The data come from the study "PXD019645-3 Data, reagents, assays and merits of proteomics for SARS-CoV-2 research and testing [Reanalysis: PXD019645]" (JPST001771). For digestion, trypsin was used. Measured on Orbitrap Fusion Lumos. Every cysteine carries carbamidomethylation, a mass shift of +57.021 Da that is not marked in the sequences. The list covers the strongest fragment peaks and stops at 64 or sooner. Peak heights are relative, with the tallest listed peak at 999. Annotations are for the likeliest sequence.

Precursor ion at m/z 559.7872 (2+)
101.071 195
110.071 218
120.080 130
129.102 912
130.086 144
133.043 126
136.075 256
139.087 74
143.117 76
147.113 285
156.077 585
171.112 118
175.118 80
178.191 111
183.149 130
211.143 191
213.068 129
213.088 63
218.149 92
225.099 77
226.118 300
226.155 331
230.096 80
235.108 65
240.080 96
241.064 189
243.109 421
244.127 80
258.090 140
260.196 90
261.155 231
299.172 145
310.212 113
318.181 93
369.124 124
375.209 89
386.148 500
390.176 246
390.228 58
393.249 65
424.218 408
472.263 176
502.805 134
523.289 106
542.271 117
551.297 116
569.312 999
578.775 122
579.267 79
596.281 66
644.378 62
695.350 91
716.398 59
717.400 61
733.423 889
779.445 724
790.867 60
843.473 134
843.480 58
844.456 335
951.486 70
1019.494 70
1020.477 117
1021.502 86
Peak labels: 101.07 (imm Q); 129.10 (y1-H2O); 130.09 (y1-NH3); 133.04 (a1); 136.08 (imm Y); 147.11 (y1); 230.10 (a2); 240.08 (b2-H2O); 244.13 (y2-NH3); 258.09 (b2); 261.16 (y2); 310.21 (int PLV); 369.12 (b3-NH3); 386.15 (b3); 424.22 (y3); 523.29 (y4); 596.28 (b5); 695.35 (b6); 716.40 (y6-NH3); 733.42 (y6); 844.46 (y7-NH3)
Possible identities:
- CPQPLVYNK: 98%
PTMs: only the fixed ones
Formula: C50H79N13O14S
Calculated monoisotopic mass: 1117.5590 Da
Precursor mass error: +0.7 ppm
Bonds covered: 6 of 8
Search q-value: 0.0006
Observed mass: 1117.560 Da
Order taken from the database: C1-P2, P4-L5